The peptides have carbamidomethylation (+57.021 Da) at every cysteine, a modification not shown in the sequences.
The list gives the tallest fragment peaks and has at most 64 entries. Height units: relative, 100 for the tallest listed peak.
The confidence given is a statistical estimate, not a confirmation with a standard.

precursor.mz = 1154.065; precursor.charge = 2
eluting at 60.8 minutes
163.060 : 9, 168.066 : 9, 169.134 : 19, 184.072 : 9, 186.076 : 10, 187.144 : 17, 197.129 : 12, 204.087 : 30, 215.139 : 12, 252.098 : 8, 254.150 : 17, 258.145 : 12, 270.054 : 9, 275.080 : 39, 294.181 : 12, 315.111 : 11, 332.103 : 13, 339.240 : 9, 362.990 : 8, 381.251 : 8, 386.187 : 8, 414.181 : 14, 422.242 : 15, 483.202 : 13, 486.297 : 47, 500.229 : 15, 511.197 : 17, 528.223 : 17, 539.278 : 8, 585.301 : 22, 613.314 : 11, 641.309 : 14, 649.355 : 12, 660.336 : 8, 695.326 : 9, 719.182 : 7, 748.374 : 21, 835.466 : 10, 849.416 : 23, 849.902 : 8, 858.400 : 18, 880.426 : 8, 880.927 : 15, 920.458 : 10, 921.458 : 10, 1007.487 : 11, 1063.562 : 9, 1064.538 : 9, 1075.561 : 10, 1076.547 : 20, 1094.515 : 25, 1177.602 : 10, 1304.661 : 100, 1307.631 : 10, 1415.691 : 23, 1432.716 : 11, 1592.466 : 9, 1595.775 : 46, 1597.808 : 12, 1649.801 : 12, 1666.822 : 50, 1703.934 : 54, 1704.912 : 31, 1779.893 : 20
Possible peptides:
* NCGPVIAYQPLSSATYYQFK 99%
Mods: only the fixed ones; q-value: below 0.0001; Order not fixed by the main ion series: N1-C2, P4-V5, P10-L11, F19-K20
Interpreted peaks:
163.060 : 9 "unassigned", 168.066 : 9 "unassigned", 169.134 : 19 "int(PV-CO)", 184.072 : 9 "unassigned", 186.076 : 10 "unassigned", 187.144 : 17 "unassigned", 197.129 : 12 "int(PV)", 204.087 : 30 "unassigned", 215.139 : 12 "unassigned", 252.098 : 8 "unassigned", 254.150 : 17 "int(GPV)", 258.145 : 12 "unassigned", 270.054 : 9 "unassigned", 275.080 : 39 "b2", 294.181 : 12 "y2", 315.111 : 11 "int(CGP)", 332.103 : 13 "b3", 339.240 : 9 "unassigned", 362.990 : 8 "unassigned", 381.251 : 8 "int(PVIA)", 386.187 : 8 "unassigned", 414.181 : 14 "int(CGPV)", 422.242 : 15 "y3", 483.202 : 13 "unassigned", 486.297 : 47 "unassigned", 500.229 : 15 "a5", 511.197 : 17 "b5-NH3", 528.223 : 17 "b5", 539.278 : 8 "unassigned", 585.301 : 22 "y4", 613.314 : 11 "a6", 641.309 : 14 "b6", 649.355 : 12 "unassigned", 660.336 : 8 "unassigned", 695.326 : 9 "b7-NH3", 719.182 : 7 "unassigned", 748.374 : 21 "y5", 835.466 : 10 "unassigned", 849.416 : 23 "y6", 849.902 : 8 "unassigned", 858.400 : 18 "unassigned", 880.426 : 8 "unassigned", 880.927 : 15 "unassigned", 920.458 : 10 "y7", 921.458 : 10 "y7 M+1", 1007.487 : 11 "y8", 1063.562 : 9 "unassigned", 1064.538 : 9 "unassigned", 1075.561 : 10 "unassigned", 1076.547 : 20 "unassigned", 1094.515 : 25 "y9", 1177.602 : 10 "unassigned", 1304.661 : 100 "y11", 1307.631 : 10 "unassigned", 1415.691 : 23 "y12-NH3", 1432.716 : 11 "y12", 1592.466 : 9 "unassigned", 1595.775 : 46 "y13", 1597.808 : 12 "unassigned", 1649.801 : 12 "y14-NH3", 1666.822 : 50 "y14", 1703.934 : 54 "unassigned", 1704.912 : 31 "unassigned", 1779.893 : 20 "y15"

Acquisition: Proteins were cut into peptides with trypsin. The fragmentation method was HCD.